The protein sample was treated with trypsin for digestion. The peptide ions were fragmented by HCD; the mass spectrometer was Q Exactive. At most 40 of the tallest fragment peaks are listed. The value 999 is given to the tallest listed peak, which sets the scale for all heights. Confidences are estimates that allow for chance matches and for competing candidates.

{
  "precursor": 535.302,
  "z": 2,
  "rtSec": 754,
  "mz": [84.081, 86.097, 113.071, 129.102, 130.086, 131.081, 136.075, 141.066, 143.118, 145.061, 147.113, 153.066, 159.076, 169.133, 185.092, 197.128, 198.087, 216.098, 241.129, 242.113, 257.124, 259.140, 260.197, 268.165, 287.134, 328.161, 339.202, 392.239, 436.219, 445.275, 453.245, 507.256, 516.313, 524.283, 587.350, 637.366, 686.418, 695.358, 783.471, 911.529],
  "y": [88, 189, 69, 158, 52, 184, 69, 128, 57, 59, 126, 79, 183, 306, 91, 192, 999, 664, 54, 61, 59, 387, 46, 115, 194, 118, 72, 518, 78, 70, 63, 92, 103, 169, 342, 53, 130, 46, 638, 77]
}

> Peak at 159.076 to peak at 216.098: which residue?
It works out to 57.022, which fits glycine (G) (residue mass 57.021).

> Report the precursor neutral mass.
Neutral mass = 2 × (m/z − 1.00728) = 1068.589 Da.

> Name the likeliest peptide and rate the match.
ASGAPVAANAIK
Match confidence: 0.99

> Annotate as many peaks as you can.
198.087 → b3-H2O
216.098 → b3
783.471 → y8
392.239 → y8++
259.140 → a4
587.350 → y6
169.133 → int(PV-CO)
287.134 → b4
197.128 → int(PV)
86.097 → imm L/I
131.081 → a2
159.076 → b2
524.283 → int(PVAANA)
129.102 → y1-H2O
686.418 → y7
141.066 → b2-H2O
147.113 → y1
328.161 → int(AANA)
268.165 → int(APV)
516.313 → y5
84.081 → imm K-NH3
911.529 → y10
339.202 → int(APVA)
445.275 → y4
453.245 → int(PVAAN)
257.124 → int(AAN)
145.061 → int(SG)
130.086 → y1-NH3
260.197 → y2

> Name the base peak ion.
Peak at m/z 198.087, assigned b3-H2O: the first 3 residues (ASG), charge 1+ after loss of water.

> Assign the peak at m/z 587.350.
The peak at m/z 587.350 is y6: the last 6 residues (AANAIK), charge 1+.